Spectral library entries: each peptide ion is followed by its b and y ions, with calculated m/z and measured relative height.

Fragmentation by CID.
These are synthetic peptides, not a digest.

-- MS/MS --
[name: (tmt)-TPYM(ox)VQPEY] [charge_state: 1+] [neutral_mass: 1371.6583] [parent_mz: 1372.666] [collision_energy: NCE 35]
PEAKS
408.177,3% y3
536.235,1% y4
591.334,10% b3
635.304,13% y5
738.369,13% b4
837.438,26% b5
965.496,100% b6
1042.455,19% y8
1062.549,2% b7
1191.592,26% b8

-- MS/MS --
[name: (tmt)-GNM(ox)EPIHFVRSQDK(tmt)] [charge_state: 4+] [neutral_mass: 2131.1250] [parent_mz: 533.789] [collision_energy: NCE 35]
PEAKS
376.276,13% y1
401.235,11% b2
415.902,82% y8 3+
431.751,3% y5 2+
476.254,3% b10 3+
481.285,26% y6 2+
485.947,53% y10 3+
491.303,8% y2
505.264,5% b11 3+
512.758,29% b7 2+
528.961,5% y11 3+
548.270,11% b3
554.819,50% y7 2+
586.292,13% b8 2+
615.987,3% y13 3+
623.349,100% y8 2+
635.826,5% b9 2+
677.313,32% b4
679.891,8% y9 2+
706.393,5% y4
728.417,58% y10 2+
887.449,11% b6

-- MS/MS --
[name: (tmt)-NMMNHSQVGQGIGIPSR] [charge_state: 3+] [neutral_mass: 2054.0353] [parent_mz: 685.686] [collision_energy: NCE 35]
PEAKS
344.213,3% b1
359.204,61% y3
414.240,3% y8 2+
429.202,28% b5 2+
442.751,3% y9 2+
472.288,47% y4
475.254,6% b2
492.285,3% y10 2+
529.309,58% y5
536.747,69% b7 2+
556.315,6% y11 2+
586.281,100% b8 2+
599.831,22% y12 2+
606.294,17% b3
614.792,31% b9 2+
642.393,44% y6
668.360,47% y13 2+
678.821,25% b10 2+
699.415,50% y7
707.332,42% b11 2+
720.337,42% b4
725.381,8% y14 2+
763.874,42% b12 2+
790.902,6% y15 2+
792.385,33% b13 2+
827.473,19% y8
848.927,44% b14 2+
856.422,14% y16 2+
857.396,33% b5
884.495,97% y9
897.453,6% b15 2+
940.969,11% b16 2+
944.428,8% b6
983.563,47% y10
1072.487,6% b7
1111.622,17% y11
1198.654,14% y12